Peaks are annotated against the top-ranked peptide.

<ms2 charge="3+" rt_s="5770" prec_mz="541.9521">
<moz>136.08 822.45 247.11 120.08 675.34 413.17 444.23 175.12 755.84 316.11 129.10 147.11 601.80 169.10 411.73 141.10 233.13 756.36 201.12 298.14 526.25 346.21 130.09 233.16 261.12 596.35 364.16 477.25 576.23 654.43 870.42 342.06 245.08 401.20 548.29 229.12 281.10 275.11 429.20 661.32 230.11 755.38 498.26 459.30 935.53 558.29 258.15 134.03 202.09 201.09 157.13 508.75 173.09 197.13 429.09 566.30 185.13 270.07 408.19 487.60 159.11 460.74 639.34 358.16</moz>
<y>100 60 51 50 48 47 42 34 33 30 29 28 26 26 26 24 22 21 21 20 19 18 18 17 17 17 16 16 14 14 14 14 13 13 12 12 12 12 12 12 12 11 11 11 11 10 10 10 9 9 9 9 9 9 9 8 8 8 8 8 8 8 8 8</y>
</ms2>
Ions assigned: [(147.11, "y1 +K"), (346.21, "y3 +AQ"), (596.35, "y5 +HI"), (822.45, "y7 +PE"), (411.73, "y7++"), (935.53, "y8 +L"), (487.60, "y13+++"), (261.12, "b2 +YP"), (576.23, "b5 +AED"), (675.34, "b12++"), (129.10, "y1-H2O"), (130.09, "y1-NH3"), (258.15, "y2-NH3"), (233.13, "a2"), (298.14, "internal PAE"), (316.11, "internal AED"), (358.16, "internal EDI"), (364.16, "internal PEH"), (413.17, "internal PAED"), (429.20, "internal AEDI"), (477.25, "internal LPEH"), (526.25, "internal PAEDI"), (548.29, "internal PEHIA"), (639.34, "internal PAEDIL"), (136.08, "Imm-Y")]
Putative IDs: {"YPAEDILPEHIAQK": "near certain, 99%"}
Modified residues: none | Elemental formula: C74H114N18O23 | Mass error: +2.5 ppm | Intensity explained: 49% | Observed mass: 1622.834 Da | Residues whose order the peaks leave open: A3-D5, P8-E9, H10-I11

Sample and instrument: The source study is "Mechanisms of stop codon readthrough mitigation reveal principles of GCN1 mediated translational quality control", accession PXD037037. The study covers Caenorhabditis elegans and Homo sapiens. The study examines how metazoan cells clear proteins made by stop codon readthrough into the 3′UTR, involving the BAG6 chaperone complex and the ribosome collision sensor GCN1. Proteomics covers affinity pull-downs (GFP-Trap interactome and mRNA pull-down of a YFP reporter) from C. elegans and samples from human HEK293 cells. The sample was digested using trypsin. Acquisition details: instrument Q Exactive HF, fragmentation HCD.